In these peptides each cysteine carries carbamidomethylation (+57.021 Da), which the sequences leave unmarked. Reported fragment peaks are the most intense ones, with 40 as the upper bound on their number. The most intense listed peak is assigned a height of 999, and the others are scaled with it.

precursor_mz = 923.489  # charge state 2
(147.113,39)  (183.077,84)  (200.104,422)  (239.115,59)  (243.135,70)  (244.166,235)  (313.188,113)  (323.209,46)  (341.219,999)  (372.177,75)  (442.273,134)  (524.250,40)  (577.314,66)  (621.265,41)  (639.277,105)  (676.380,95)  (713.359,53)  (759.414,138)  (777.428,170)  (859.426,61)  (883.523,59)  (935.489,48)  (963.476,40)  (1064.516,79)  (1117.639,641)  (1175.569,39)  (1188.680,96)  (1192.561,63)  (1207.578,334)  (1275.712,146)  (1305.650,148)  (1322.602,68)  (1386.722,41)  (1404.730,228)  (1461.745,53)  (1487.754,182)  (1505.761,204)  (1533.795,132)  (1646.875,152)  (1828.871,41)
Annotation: 147.113 -> y1 | 183.077 -> b2-NH3 | 200.104 -> b2 | 239.115 -> int(HT) | 243.135 -> int(LE) | 244.166 -> y2 | 313.188 -> b3 | 323.209 -> y3-H2O | 341.219 -> y3 | 372.177 -> int(LEE) | 577.314 -> int(PHTQI) | 676.380 -> int(PHTQIV) | 883.523 -> y8 | 1117.639 -> y10 | 1188.680 -> y11 | 1192.561 -> b11 | 1275.712 -> y12 | 1305.650 -> b12 | 1404.730 -> b13 | 1487.754 -> b14-H2O | 1505.761 -> b14 | 1533.795 -> y14 | 1646.875 -> y15
Assignment: AQLEESAPHTQIVTPPK (prob. 0.99)
Mods: none | Calculated monoisotopic mass: 1844.9632 Da | Share of listed intensity explained: 75% | Cleavages seen: 12 of 16 | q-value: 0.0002 | From protein: Chaplin domain-containing protein (SRIMR7_33170, A0ABY3Z9N9) | Position in protein: 224-240 | Taxon: Streptomyces rimosus | Residues the ladder does not order: A1-Q2, P8-H9, T10-Q11

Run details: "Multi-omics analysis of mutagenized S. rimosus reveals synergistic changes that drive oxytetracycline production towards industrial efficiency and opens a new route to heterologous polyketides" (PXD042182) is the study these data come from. The sample was obtained from Streptomyces rimosus subsp. rimosus. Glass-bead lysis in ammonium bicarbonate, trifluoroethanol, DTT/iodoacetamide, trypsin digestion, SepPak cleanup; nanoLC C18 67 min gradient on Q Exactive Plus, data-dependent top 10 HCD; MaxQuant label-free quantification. Conditions of this sample: material: cells. The digesting enzyme was trypsin. Fragments with a clear isotope pattern were recalculated as singly charged ions.